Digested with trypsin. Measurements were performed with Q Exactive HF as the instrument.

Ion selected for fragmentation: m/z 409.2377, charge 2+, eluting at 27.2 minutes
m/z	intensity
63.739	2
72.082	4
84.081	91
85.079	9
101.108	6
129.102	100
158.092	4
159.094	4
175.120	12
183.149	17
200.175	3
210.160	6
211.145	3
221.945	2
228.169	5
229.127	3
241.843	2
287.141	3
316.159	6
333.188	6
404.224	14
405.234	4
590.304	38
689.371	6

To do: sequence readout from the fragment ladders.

A neutral mass of 816.461 Da follows from the precursor at m/z 409.2377 with charge 2+.

Stepping through the y ions from the C-terminus, beginning from water plus a proton (19.018):
y1 175.120: +156.102 = R
y3 333.188: +158.068 = a mass that would fit A + S, or G + T
y4 404.224: +71.036 = A
y5 590.304: +186.080 = W
y6 689.371: +99.067 = V
From the last y ion up to MH+: 128.10 = K

These singly charged ions give only part of the sequence: KVWA{158.068}R.

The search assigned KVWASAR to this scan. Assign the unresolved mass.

158.068: SA, 158.069 by calculation
The whole peptide comes to 816.461 Da, against 816.461 measured.

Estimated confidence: 99%
Labelled peaks: 72.082 -> immonium V | 84.081 -> immonium K-NH3 | 101.108 -> a1 | 158.092 -> y1-NH3 | 159.094 -> immonium W | 175.120 -> y1 | 200.175 -> a2 | 210.160 -> b2-H2O | 211.145 -> b2-NH3 | 228.169 -> b2 | 229.127 -> y2-NH3 | 287.141 -> y5-NH3++ | 316.159 -> y3-NH3 | 333.188 -> y3 | 404.224 -> y4 | 590.304 -> y5 | 689.371 -> y6